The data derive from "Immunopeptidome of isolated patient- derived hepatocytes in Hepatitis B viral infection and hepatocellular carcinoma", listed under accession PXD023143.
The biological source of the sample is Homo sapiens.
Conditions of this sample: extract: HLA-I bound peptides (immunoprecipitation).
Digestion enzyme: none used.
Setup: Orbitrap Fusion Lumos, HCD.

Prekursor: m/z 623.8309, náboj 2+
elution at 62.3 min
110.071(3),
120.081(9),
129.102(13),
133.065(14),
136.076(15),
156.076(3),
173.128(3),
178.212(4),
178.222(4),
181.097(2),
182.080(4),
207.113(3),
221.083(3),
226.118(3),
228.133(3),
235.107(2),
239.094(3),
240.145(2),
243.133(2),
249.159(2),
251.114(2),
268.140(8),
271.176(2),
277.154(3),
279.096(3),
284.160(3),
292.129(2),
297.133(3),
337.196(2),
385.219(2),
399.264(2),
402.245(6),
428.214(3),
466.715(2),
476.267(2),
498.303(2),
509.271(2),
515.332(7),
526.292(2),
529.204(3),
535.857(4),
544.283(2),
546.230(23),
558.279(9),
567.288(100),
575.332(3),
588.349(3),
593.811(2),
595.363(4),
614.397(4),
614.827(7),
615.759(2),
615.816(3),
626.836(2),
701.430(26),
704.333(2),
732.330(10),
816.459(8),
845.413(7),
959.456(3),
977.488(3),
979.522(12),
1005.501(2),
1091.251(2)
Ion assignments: immonium Y (136.08), a(2) (240.15), b(2)-NH3 (251.11), b(2) (268.14), y(2)-NH3 (271.18), y(3)-NH3 (385.22), y(3) (402.25), y(4)-NH3 (498.30), y(4) (515.33), b(4)-NH3 (529.20), b(4) (546.23), b(9)++ (558.28), y(5) (614.40), parent-H2O++ (614.83), y(6) (701.43), a(6) (704.33), b(6) (732.33), y(7) (816.46), b(7) (845.41), b(8) (959.46), y(8) (979.52)
Suggested sequence: [Gln->pyro-Glu]-QRYDSVINRL (confidence 0.99)
PTMs: cyclisation to pyroglutamate on the N-terminus
Error: +0.5 ppm
Bonds covered: 8 of 9
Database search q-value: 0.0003
Taxon: Homo sapiens
Precursor neutral mass: 1245.647 Da
Order not shown by the fragments: Q1-R2